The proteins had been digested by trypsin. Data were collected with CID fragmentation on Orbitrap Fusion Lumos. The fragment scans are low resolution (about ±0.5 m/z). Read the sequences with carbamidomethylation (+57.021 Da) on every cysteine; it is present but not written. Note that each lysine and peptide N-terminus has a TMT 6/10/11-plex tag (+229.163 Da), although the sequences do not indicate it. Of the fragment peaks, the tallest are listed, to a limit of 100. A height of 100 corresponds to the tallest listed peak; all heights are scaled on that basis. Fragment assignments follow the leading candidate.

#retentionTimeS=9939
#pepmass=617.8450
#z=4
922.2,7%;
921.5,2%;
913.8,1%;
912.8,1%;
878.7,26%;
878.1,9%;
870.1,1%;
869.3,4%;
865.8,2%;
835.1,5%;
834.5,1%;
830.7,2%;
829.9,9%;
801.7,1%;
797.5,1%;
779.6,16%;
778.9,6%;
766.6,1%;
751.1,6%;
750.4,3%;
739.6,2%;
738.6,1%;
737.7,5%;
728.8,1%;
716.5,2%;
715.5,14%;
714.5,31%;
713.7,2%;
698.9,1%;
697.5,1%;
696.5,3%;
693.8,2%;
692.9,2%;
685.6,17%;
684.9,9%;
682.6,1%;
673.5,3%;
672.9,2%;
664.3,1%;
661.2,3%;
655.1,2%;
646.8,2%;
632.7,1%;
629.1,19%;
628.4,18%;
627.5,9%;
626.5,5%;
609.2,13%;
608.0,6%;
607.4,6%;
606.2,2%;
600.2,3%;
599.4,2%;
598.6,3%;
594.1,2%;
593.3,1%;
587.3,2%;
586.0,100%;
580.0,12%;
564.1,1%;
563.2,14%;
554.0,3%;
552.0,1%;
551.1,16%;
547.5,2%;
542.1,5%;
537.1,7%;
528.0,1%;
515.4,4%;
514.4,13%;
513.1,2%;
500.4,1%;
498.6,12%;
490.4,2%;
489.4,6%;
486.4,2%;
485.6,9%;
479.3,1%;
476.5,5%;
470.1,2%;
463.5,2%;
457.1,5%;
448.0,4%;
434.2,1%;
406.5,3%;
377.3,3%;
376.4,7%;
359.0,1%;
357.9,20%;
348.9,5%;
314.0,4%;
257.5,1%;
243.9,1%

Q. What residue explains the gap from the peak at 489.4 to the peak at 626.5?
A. Here the gap is 137.1, a match for histidine (H) with its residue mass of 137.1.

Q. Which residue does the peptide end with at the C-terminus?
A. Lysine, i.e. K.

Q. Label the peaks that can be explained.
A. 357.9 b4 2+, 376.4 y1, 485.6 b7 2+, 489.4 y2, 490.4 y2 M+1, 498.6 y7 2+, 514.4 b2, 515.4 b2 M+1, 551.1 b8 2+, 563.2 y8 2+, 586.0 y14 3+, 607.4 b9 2+, 626.5 y3, 627.5 b3, 628.4 y9 2+, 684.9 y10 2+, 696.5 b4-H2O, 697.5 b4-H2O M+1, 714.5 b4, 715.5 b4 M+1, 750.4 y11 2+, 829.9 y13 2+, 878.1 y14 2+

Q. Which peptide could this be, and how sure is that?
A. FHISPTGMIMEGAQLHIK, 0.99

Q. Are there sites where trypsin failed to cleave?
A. Missed sites: 0.

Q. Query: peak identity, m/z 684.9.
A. mz=684.9; ion=y10 2+; description=the last 10 residues (IMEGAQLHIK), charge 2+

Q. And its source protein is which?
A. Platelet endothelial cell adhesion molecule (PECAM1, P16284), residues 238 to 255.

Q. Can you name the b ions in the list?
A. b2, b3, b4, b7, b8 and b9.